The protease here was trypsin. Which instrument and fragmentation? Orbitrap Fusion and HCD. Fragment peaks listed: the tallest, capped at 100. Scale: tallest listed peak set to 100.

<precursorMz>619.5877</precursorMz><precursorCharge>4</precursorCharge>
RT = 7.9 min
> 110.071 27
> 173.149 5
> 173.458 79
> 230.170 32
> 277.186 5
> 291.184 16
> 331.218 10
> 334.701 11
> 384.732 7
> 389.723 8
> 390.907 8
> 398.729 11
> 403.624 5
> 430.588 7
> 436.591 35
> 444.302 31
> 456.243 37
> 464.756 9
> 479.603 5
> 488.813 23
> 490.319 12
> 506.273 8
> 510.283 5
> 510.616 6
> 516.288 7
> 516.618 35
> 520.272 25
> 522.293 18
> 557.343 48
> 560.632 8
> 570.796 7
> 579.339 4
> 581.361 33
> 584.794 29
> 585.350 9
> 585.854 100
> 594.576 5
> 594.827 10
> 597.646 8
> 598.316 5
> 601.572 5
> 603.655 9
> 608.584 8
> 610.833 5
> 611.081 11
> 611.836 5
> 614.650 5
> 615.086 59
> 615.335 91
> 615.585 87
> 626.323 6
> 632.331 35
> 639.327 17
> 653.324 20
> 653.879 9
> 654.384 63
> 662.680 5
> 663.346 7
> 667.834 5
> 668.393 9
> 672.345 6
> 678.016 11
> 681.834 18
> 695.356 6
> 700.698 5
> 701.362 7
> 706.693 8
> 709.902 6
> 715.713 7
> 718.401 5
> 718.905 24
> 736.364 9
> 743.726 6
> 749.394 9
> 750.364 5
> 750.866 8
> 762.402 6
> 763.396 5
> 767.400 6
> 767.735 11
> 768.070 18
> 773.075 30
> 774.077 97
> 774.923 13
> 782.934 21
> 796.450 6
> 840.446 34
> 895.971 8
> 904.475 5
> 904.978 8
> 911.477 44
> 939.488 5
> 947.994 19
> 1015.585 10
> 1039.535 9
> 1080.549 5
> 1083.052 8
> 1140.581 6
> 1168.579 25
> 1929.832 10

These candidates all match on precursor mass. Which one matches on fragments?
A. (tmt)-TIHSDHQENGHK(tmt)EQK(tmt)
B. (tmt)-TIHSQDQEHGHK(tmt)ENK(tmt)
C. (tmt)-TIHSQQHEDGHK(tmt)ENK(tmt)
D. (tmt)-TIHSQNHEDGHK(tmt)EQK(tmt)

B
Counting the matched b and y ions gives 12 for A, 37 for B, 25 for C and 16 for D.

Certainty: 99%
Ion assignments:
* 585.85 = y_6^2
* 615.34 = prec-NH3^4
* 615.59 = prec-NH3^4 isotope
* 654.38 = y_7^2
* 615.09 = prec-H2O^4
* 557.34 = y_5^2
* 911.48 = b_6
* 456.24 = b_6^2
* 436.59 = y_7^3
* 632.33 = y_12^3
* 840.45 = y_10^2
* 581.36 = b_3
* 230.17 = cleaved tag
* 444.30 = b_2
* 584.79 = b_8^2
* 110.07 = imm H
* 520.27 = b_7^2
* 1168.58 = b_8
* 718.91 = y_8^2
* 488.81 = y_4^2
* 782.93 = y_9^2
* 653.32 = b_9^2
* 947.99 = y_12^2
* 522.29 = y_9^3
* 681.83 = b_10^2
* 291.18 = b_3^2
* 490.32 = y_2
* 334.70 = b_4^2
* 398.73 = b_5^2
* 678.02 = y_13^3
* 331.22 = b_1
* 668.39 = b_4
* 1039.54 = b_7
* 390.91 = y_6^3
* 904.98 = y_11^2 isotope
* 560.63 = y_10^3
* 895.97 = y_11-NH3^2
* 389.72 = b_5-H2O^2
* 750.87 = b_11^2 isotope
* 715.71 = y_14^3
* 709.90 = y_8-H2O^2
* 796.45 = b_5
* 1140.58 = a_8
* 662.68 = b_13^3
* 479.60 = y_8^3
* 904.48 = y_11^2
* 700.70 = b_14^3
* 750.36 = b_11^2
* 939.49 = y_12-NH3^2